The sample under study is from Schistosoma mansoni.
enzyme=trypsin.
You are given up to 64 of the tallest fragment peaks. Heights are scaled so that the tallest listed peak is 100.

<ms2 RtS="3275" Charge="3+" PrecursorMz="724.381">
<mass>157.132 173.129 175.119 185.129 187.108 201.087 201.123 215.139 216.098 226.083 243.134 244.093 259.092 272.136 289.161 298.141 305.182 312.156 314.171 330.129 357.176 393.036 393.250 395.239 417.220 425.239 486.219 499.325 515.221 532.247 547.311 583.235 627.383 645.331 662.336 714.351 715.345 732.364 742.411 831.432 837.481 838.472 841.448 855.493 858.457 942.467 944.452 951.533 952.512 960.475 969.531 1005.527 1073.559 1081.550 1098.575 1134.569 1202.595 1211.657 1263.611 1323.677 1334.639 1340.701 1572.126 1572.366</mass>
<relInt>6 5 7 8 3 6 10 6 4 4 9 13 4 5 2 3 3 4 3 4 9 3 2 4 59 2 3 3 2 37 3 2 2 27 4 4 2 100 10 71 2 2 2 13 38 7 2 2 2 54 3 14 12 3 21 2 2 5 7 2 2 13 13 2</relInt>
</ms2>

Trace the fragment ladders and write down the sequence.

From precursor m/z 724.381 and charge 3+, the neutral mass comes to 2170.121 Da.

y series, read from the C-terminus, beginning at water plus a proton (19.018):
y1 175.119: +156.101 = R
y2 289.161: +114.042 = N
y 417.220: +128.059 = a gap that could be Q, or A + G
y 532.247: +115.027 = D
y 645.331: +113.084 = L/I
y 732.364: +87.033 = S
y 831.432: +99.068 = V
y 960.475: +129.043 = E
y 1073.559: +113.084 = L/I
y 1202.595: +129.036 = E
Gap from the last y ion to MH+: 968.53 = a stretch of undetermined residues

b ladder, starting at 1.007 for a proton, read from the N-terminus:
b 499.325: +498.318 = a stretch of undetermined residues
b 627.383: +128.058 = Q
b 742.411: +115.028 = D
b 855.493: +113.082 = L/I
b 969.531: +114.038 = N
b 1098.575: +129.044 = E
b 1211.657: +113.082 = L/I
b 1340.701: +129.044 = E

Combined: (498.318 Da)QDLNELEVSLD(128.059 Da)NR. These steps give only the mass of each gap. Each L may be isoleucine.

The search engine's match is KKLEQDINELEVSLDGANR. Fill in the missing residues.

The gap of 498.318 is KKLE, calculated 498.317.
The gap of 128.059 is GA, calculated 128.059.
Peptide mass: 2170.123 Da (calculated).

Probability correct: 99%
Peak annotations:
173.129	internal SL-CO
175.119	y1
187.108	internal VS
201.123	internal SL
215.139	internal LE-CO
216.098	internal QD-CO
243.134	internal LE
244.093	internal QD
272.136	y2-NH3
289.161	y2
357.176	internal QDI
417.220	y4
486.219	internal LEQD
499.325	b4
515.221	y5-NH3
532.247	y5
627.383	b5
645.331	y6
714.351	y7-H2O
732.364	y7
742.411	b6
831.432	y8
837.481	b7-H2O
838.472	b7-NH3
855.493	b7
942.467	y9-H2O
951.533	b8-H2O
952.512	b8-NH3
960.475	y9
969.531	b8
1073.559	y10
1081.550	b9-NH3
1098.575	b9
1202.595	y11
1211.657	b10
1323.677	b11-NH3
1340.701	b11
Probable co-eluting peptide: IAEEFPVDLETGK (2+), giving b2 185.129, y3 305.182, b3 314.171, y5 547.311, y6 662.336, y8 858.457, y9 1005.527, y10 1134.569, y11 1263.611, y12 1334.639